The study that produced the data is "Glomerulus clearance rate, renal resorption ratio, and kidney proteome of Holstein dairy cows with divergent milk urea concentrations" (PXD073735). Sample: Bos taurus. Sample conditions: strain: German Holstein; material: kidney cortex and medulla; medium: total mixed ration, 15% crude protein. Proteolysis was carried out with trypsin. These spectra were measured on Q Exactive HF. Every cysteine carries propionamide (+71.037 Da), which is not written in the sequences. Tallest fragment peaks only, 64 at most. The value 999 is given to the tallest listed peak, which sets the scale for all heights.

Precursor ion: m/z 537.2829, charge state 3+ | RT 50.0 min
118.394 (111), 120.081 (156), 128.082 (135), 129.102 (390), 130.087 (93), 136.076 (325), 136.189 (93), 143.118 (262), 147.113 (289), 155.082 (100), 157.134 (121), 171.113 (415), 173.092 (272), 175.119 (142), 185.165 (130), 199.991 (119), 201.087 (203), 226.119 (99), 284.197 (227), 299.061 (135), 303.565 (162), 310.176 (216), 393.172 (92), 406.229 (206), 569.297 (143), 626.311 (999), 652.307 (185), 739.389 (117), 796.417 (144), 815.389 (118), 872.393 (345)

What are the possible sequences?
  VAIVTGGTDGIGYSTAK (0.90)

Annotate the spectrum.
129.102 -> y1-H2O+; 130.087 -> y1-NH3+; 136.076 -> Imm-Y; 143.118 -> a2+; 147.113 -> y1+; 155.082 -> internal TA-H2O; 171.113 -> b2+; 173.092 -> internal TA; 284.197 -> b3+; 406.229 -> y4+; 569.297 -> y5+; 626.311 -> y6+; 739.389 -> y7+; 796.417 -> y8+

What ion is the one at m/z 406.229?
The ion at m/z 406.229 is y4+, corresponding to the last 4 residues (STAK), charge 1+.

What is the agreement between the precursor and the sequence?
Compared with the calculated m/z (537.2859), the error amounts to -5.6 ppm.

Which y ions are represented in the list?
y1, y4, y5, y6, y7 and y8.